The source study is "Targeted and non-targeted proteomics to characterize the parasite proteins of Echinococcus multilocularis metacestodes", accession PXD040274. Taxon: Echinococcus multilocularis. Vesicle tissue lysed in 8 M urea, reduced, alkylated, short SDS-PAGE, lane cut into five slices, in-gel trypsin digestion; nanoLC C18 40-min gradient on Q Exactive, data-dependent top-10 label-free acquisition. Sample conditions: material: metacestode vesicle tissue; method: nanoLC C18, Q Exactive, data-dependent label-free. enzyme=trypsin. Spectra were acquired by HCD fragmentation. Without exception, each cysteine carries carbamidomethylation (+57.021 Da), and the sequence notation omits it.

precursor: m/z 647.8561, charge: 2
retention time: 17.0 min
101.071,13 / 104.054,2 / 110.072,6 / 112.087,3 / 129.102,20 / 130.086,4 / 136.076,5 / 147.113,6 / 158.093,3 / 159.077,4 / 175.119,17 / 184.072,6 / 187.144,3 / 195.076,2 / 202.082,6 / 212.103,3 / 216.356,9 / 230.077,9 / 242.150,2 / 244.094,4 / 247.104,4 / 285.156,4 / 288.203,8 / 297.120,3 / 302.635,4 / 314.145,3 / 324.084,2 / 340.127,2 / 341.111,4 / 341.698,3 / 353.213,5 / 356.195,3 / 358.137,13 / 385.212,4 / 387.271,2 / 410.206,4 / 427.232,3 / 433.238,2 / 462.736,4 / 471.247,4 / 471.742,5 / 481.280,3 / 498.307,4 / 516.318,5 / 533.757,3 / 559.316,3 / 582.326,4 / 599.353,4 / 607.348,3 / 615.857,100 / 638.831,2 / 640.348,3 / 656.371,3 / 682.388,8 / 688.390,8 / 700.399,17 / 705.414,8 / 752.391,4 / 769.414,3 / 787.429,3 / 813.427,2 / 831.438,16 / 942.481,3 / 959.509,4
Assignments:
104.054,M immonium
112.087,R-NH3 immonium
158.093,y_1-NH3
175.119,y_1
285.156,b_3
353.213,y_6-CH4SO++
356.195,b_4
385.212,y_6++
410.206,b_5-NH3
427.232,b_5
615.857,precursor-CH4SO++
705.414,y_6-CH4SO
752.391,y_6-NH3
769.414,y_6
Peptide: LGNAAVPPRPM(ox)R
Chance of being right: 85%
Formula: C55H95N19O15S; Bond coverage: 5 of 11; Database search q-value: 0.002; Residues the ladder does not order: L1-N3, P7-M11